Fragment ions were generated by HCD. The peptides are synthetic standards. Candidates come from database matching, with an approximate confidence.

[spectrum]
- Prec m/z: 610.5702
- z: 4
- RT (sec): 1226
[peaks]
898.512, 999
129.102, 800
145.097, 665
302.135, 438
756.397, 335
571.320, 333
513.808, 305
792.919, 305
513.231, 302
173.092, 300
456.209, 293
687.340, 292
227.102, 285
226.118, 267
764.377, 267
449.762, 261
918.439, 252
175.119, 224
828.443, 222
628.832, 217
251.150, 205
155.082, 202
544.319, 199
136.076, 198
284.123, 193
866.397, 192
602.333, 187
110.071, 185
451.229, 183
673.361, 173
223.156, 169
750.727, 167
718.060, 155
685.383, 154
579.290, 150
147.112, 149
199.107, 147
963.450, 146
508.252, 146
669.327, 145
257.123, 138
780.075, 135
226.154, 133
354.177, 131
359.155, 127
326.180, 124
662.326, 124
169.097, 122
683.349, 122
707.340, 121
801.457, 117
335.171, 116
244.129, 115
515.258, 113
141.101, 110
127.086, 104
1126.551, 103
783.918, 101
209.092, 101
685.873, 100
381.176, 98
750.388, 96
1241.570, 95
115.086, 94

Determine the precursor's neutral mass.
M = (m/z − 1.00728) × 4 = 2438.252 Da.

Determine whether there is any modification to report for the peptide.
Negative.

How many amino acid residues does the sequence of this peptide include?
Peptide length = 23 residues.

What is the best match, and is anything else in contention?
TADGRVSPAGGTLDDKPKEQLQR
Confidence in the match: confident
Next best: none

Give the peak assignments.
175.12 = y1 +R; 544.32 = y4 +QLQ; 673.36 = y5 +E; 801.46 = y6 +K; 898.51 = y7 +P; 449.76 = y7++; 513.81 = y8++ +K; 571.32 = y9++ +D; 628.83 = y10++ +D; 685.38 = y11++ +L; 792.92 = y14++ +GGT; 828.44 = y15++ +A; 718.06 = y20+++; 756.40 = y21+++ +D; 780.08 = y22+++ +A; 173.09 = b2 +TA; 687.34 = b7; 707.34 = b15++; 783.92 = y14-H2O++; 155.08 = b2-H2O; 669.33 = b7-H2O; 335.17 = b7-H2O++; 145.10 = a2; 141.10 = PA-CO internal; 169.10 = PA internal; 226.12 = PAG internal; 226.15 = KP internal; 244.13 = DK internal; 359.16 = DDK internal; 456.21 = DDKP internal